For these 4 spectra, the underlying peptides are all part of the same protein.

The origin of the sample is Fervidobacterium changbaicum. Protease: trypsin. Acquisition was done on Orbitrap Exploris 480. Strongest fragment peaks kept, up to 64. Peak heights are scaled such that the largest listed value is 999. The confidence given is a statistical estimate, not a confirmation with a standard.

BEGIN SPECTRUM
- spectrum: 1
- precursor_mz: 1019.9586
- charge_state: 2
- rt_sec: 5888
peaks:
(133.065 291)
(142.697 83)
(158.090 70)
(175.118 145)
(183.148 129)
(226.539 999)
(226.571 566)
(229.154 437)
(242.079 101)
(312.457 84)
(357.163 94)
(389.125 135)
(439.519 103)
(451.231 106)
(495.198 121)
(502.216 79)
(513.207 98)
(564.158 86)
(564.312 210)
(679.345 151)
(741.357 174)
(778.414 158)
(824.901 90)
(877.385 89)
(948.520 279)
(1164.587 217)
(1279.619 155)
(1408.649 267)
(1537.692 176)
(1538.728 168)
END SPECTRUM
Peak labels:
ion	m/z
y1 +R	175.118
y3 +FE	451.231
y4 +I	564.312
y5 +D	679.345
y6 +V	778.414
y8 +GL	948.520
y10 +SE	1164.587
y11 +D	1279.619
y12 +E	1408.649
y13 +E	1537.692
b4	389.125
b5 +L	502.216
y1-NH3	158.090
b3-H2O	242.079
Shortlist:
  GSDELEEDSEGLVDIFER - 99%

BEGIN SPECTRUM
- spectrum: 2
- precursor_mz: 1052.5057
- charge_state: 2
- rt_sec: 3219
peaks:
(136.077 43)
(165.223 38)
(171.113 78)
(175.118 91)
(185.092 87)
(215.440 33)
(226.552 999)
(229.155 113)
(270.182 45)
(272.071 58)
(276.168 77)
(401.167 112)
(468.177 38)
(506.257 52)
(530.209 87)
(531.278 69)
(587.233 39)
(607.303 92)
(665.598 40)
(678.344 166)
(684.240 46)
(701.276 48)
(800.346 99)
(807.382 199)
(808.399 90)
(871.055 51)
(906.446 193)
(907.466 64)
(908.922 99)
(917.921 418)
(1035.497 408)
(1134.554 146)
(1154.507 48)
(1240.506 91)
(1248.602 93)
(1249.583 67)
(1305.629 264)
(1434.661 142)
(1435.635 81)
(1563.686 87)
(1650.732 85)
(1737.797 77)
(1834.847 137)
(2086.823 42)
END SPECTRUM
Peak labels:
ion	m/z
y1 +R	175.118
y2 +T	276.168
y4 +TE	506.257
y5 +T	607.303
y6 +A	678.344
y7 +E	807.382
y8 +V	906.446
y9 +E	1035.497
y10 +V	1134.554
y11 +N	1248.602
y12 +G	1305.629
y13 +E	1434.661
y14 +E	1563.686
y15 +S	1650.732
y16 +S	1737.797
y17 +P	1834.847
y17++	917.921
b2 +IG	171.113
b3 +V	270.182
y17-H2O++	908.922
internal PS	185.092
internal PSSE	401.167
internal PSSEE	530.209
internal PSSEEG	587.233
Shortlist:
  IGVPSSEEGNVEVEATTETR - 99%

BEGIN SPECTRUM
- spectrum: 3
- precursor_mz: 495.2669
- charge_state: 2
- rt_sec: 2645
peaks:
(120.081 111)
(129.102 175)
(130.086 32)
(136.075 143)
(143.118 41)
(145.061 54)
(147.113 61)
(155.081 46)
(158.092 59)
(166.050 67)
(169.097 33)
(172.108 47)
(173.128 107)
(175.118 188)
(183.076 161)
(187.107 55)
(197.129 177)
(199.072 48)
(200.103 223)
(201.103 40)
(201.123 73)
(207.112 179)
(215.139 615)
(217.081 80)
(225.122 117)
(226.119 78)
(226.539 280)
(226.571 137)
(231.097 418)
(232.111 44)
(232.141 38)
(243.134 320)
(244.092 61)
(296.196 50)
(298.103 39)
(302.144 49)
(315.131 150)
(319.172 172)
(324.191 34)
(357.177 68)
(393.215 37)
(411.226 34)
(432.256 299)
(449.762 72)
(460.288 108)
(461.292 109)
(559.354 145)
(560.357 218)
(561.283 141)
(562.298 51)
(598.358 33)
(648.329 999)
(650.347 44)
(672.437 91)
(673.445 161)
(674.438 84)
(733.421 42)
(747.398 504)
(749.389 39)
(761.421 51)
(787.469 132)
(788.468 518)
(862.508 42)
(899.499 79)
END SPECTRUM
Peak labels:
ion	m/z
y1 +R	175.118
y2 +G	232.141
y3 +S	319.172
y4 +L	432.256
y6 +SE	648.329
y7 +V	747.398
b2 +EL	243.134
y1-NH3	158.092
y3-NH3	302.144
b2-H2O	225.122
b3-H2O	324.191
b4-H2O	411.226
a2	215.139
Shortlist:
  ELVSELSGR - 99%
Another precursor seems to contribute: AQDIVTAIR, 2+, precursor 493.78. Ions: b2 200.103, b3 315.131, y4 460.288, y5 559.354, y6 672.437, y7 787.469

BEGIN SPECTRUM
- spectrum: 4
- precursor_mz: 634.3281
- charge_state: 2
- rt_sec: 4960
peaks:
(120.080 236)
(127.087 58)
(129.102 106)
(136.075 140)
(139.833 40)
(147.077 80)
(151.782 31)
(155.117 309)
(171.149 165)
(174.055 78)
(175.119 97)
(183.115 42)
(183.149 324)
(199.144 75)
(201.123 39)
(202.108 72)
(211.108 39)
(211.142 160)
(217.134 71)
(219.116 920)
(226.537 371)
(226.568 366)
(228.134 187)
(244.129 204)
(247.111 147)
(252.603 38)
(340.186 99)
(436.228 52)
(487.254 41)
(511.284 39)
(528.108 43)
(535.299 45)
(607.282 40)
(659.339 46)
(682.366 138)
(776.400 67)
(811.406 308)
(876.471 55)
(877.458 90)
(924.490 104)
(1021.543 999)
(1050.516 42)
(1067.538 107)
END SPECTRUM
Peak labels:
ion	m/z
y1 +R	175.119
y3 +FN	436.228
y4 +V	535.299
y5 +F	682.366
y6 +E	811.406
y7 +I	924.490
y8 +P	1021.543
b2 +M(+15.99)V	247.111
a2	219.116
internal PI-CO	183.149
internal PI	211.142
internal PIE	340.186
internal PIEF	487.254
immonium F	120.080
Shortlist:
  M(+15.99)VPIEFVFNR - 99%

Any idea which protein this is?
Chemotaxis protein CheA (CBS1_00375, A0ABX5QPM3).

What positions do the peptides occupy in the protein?
GSDELEEDSEGLVDIFER (108-125), IGVPSSEEGNVEVEATTETR (139-158), MVPIEFVFNR (361-370), ELVSELSGR (501-509).

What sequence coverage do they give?
8% of the sequence (57 out of 680 residues).